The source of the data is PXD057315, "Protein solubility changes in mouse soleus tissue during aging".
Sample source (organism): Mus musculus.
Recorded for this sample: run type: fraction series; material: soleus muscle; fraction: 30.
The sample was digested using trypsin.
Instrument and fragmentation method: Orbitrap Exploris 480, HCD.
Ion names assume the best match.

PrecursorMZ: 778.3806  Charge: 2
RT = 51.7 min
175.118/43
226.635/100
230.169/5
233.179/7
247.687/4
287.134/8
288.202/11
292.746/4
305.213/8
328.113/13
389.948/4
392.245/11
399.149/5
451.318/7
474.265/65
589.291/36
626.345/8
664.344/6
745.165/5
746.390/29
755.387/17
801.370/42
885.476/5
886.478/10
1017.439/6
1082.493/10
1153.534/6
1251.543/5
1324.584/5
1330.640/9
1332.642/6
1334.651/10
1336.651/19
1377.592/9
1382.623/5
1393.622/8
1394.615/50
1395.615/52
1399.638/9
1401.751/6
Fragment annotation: 175.12 = y1, 287.13 = y2-17, 305.21 = intact tag, 328.11 = internal-PDD, 392.25 = b1, 399.15 = internal-PDDA, 474.27 = y4, 589.29 = y5, 626.35 = b3, 755.39 = b4, 801.37 = y7, 1017.44 = y9, 1082.49 = b7, 1153.53 = b8
Proposed peptide: (+304.21)-SFSEPDDAVER
Est. probability: 0.99
Close rivals: -
Modified residues: a TMTpro tag on the N-terminus; Molecular formula: C60[13C]7H103N15[15N]2O25; Calculated monoisotopic mass: 1554.7487 Da; Error: -1.3 ppm; Bond coverage: 8 of 10; Species: Mus musculus; Residues the ladder does not order: P5-D6, V9-E10